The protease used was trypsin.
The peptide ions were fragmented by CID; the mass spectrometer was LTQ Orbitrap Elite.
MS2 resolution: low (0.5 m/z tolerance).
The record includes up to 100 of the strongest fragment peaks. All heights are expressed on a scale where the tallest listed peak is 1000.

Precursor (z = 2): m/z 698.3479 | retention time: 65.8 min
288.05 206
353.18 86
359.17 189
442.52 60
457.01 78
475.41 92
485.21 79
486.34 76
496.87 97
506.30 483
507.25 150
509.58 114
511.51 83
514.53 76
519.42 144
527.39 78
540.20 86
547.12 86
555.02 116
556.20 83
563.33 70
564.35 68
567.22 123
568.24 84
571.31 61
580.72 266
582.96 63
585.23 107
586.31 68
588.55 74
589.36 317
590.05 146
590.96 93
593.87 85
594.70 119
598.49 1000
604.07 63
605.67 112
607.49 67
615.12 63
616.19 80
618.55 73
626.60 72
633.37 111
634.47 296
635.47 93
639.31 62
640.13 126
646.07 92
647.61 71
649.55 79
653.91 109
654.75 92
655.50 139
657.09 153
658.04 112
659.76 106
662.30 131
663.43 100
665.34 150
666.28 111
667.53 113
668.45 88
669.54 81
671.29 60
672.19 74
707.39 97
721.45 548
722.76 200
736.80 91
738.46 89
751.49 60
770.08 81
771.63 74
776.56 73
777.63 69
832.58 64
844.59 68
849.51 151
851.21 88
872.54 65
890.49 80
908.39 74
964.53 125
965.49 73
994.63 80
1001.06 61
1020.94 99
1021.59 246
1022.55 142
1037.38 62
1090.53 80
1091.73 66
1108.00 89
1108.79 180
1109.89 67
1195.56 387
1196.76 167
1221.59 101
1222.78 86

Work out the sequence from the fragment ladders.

Precursor (2+) at m/z 698.3479: neutral mass 1394.681 Da.

Take water plus a proton (19.018) as the start and read the y series from the C-terminus:
y(n) 359.17: +340.15 = residues not identified by this step
y(n) 506.30: +147.13 = F
y(n) 634.47: +128.17 = K/Q
y(n) 721.45: +86.98 = S
y(n) 849.51: +128.06 = K/Q
y(n) 964.53: +115.02 = D
y(n) 1021.59: +57.06 = G
y(n) 1195.56: +173.97 = maybe A + C, or S + S; order not shown
Beyond the last y ion, up to the whole peptide (MH+): 200.13 = maybe A + E, or C + P, or L/I + S, or T + V; order not shown

The b series is read from the N-terminus and starts from a proton (1.007):
b(n) 547.12: +546.11 = residues not identified by this step
b(n) 890.49: +343.37 = residues not identified by this step
b(n) 1037.38: +146.89 = F
b(n) 1221.59: +184.21 = maybe A + L/I, or P + S; order not shown
Delta mass, final b ion to full peptide (MH+ minus water): 156.09 = R

These singly charged ions give only part of the sequence: [gap 200.13][gap 173.97]GD(K/Q)S(K/Q)F[gap 184.21]R.

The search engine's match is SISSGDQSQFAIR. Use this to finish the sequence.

- SI: calculated 200.116, observed 200.13
- SS: calculated 174.064, observed 173.97
- AI: calculated 184.121, observed 184.21
The whole peptide comes to 1394.679 Da, against 1394.681 measured.

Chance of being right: 99%
Assigned peaks:
mz,ion
359.17,y3
506.30,y4
634.47,y5
721.45,y6
849.51,y7
964.53,y8
1021.59,y9
511.51,y9(2+)
555.02,y10(2+)
1195.56,y11
598.49,y11(2+)
547.12,b6
890.49,b9
1037.38,b10
1221.59,b12
832.58,y7-17
589.36,y11-18(2+)
872.54,b9-18
288.05,y2 or b3
507.25,y4 isotope
635.47,y5 isotope
965.49,y8 isotope
1022.55,y9 isotope
1222.78,b12 isotope